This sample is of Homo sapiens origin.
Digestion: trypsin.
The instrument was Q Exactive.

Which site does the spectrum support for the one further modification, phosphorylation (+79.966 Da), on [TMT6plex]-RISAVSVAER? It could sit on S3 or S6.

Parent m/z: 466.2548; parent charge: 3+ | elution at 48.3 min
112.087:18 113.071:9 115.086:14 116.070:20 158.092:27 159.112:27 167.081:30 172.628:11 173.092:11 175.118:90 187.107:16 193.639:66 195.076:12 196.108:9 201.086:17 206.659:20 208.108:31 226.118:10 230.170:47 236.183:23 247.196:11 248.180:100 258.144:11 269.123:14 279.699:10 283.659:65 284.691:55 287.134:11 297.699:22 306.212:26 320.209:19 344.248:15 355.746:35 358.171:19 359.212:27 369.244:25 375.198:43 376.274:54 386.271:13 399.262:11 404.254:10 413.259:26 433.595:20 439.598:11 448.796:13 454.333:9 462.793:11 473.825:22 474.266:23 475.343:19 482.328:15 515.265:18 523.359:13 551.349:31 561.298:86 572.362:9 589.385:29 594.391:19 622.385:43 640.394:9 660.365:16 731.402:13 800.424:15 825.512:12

The modified residue is S3: [TMT6plex]-RIS[Phospho]AVSVAER. Localization to S3 is in line with y5 at 561.298, y6 at 660.365 and y7 at 731.402; localization to S6 is not.

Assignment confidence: very high, 99%
Annotated peaks: R-NH3 immonium at 112.087; y1-NH3 at 158.092; y1 at 175.118; b1++ at 193.639; intact tag at 230.170; AVS internal at 258.144; b3-H3PO4++ at 284.691; y2-NH3 at 287.134; b4-H3PO4++ at 320.209; y3-NH3 at 358.171; y3 at 375.198; b1 at 386.271; b6-H3PO4++ at 413.259; parent-H3PO4+++ at 433.595; b7-H3PO4++ at 462.793; y4 at 474.266; b2-NH3 at 482.328; y5 at 561.298; y6 at 660.365; y7 at 731.402; y8-H3PO4 at 800.424; b6-H3PO4 at 825.512